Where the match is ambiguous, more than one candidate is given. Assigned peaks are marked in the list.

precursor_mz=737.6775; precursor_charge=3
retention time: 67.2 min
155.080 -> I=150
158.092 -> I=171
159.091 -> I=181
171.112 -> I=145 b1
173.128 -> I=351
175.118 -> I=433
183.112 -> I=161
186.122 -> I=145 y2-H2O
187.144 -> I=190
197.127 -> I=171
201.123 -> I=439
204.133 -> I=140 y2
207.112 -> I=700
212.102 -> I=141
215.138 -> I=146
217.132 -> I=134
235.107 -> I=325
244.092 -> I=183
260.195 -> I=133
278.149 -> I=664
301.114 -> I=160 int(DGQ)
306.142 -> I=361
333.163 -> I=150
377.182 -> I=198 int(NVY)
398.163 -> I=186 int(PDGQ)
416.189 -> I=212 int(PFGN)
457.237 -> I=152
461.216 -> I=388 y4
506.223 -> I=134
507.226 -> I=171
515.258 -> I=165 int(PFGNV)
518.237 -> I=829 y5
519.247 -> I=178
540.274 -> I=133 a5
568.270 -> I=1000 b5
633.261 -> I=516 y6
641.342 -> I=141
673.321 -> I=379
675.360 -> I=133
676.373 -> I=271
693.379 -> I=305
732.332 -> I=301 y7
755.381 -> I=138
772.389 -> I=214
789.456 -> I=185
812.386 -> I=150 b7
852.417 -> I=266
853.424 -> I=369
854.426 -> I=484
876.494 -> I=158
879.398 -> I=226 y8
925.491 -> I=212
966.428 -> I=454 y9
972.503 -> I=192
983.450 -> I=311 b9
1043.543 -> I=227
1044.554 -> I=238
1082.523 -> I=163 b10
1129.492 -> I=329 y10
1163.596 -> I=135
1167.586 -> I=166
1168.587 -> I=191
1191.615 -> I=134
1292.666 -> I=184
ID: [Carbamidomethyl]-LPDGQPFGNVYSFVDGPC[Carbamidomethyl]GK (high)
PTMs: carbamidomethylation on the N-terminus and carbamidomethylation on C18; Calculated monoisotopic mass: 2210.0103 Da; Error: +0.2 ppm; Bonds covered: 12 of 19; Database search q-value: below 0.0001; Protein match: CREG-like beta-barrel domain-containing protein (PTTT1_LOCUS20272, A0A8J9T292); Position in protein: 60-79; Organism: Phaeodactylum tricornutum; Precursor neutral mass: 2210.011 Da

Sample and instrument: Source species: Phaeodactylum tricornutum. Recorded for this sample: material: cells. Enzyme: trypsin. Acquired on Q Exactive Plus.